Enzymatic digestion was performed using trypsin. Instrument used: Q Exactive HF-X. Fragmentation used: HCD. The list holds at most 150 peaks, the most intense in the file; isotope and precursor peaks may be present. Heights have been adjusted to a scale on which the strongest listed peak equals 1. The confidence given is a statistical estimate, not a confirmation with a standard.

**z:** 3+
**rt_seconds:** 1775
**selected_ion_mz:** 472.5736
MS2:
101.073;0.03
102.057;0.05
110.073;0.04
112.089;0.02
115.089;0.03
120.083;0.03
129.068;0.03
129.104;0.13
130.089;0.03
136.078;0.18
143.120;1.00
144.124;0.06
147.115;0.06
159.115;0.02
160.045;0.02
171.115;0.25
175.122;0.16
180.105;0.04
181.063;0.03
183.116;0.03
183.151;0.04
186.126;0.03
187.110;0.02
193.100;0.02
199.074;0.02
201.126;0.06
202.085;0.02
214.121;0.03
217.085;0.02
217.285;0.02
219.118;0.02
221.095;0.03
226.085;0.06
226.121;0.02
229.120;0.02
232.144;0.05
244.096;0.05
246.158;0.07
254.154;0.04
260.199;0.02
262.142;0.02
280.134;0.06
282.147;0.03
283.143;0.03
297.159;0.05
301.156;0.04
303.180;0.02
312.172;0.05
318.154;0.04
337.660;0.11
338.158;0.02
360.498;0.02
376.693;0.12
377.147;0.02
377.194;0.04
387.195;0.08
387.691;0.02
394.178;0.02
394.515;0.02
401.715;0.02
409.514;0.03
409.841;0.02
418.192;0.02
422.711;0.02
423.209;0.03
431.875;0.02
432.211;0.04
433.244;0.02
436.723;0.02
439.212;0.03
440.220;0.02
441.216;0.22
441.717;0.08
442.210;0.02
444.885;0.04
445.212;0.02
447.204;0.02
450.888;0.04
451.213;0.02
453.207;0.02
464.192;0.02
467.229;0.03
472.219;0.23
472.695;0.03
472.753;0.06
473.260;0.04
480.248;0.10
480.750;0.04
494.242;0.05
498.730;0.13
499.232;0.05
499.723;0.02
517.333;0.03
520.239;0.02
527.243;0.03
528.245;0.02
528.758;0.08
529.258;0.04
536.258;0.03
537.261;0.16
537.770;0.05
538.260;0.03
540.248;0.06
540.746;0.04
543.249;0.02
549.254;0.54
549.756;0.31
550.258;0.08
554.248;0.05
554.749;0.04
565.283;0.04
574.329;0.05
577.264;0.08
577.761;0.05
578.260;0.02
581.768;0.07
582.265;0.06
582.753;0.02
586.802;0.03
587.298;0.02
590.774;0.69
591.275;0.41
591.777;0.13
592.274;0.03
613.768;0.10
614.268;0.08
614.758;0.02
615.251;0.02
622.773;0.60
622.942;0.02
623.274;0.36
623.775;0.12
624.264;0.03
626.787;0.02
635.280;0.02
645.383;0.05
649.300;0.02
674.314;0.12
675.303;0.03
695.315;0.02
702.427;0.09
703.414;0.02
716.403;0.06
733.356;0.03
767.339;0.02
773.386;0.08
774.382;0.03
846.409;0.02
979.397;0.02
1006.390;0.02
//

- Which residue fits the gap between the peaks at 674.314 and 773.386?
  Delta = 99.072; match: valine (V) (residue mass 99.068).

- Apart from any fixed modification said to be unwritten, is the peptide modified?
  The answer is yes: carbamidomethylation on C9.

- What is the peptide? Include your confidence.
  ENVNSVVHC(+57.02)TTR [0.90]

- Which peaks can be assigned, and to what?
  - 175.122: y1+ +R
- 674.314: y5+
- 337.660: y5++
- 773.386: y6+ +V
- 387.195: y6++
- 480.248: y8++ +SV
- 537.261: y9++ +N
- 586.802: y10++ +V
- 244.096: b2+ +EN
- 520.239: b9++
- 180.105: y3-H2O++
- 528.758: y9-NH3++
- 226.085: b2-H2O+
- 102.057: a1+
- 110.073: immonium H
- 112.089: immonium R-NH3
- 480.750: y8++ isotope
- 529.258: y9-NH3++ isotope

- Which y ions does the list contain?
  y1, y5, y6, y8, y9 and y10.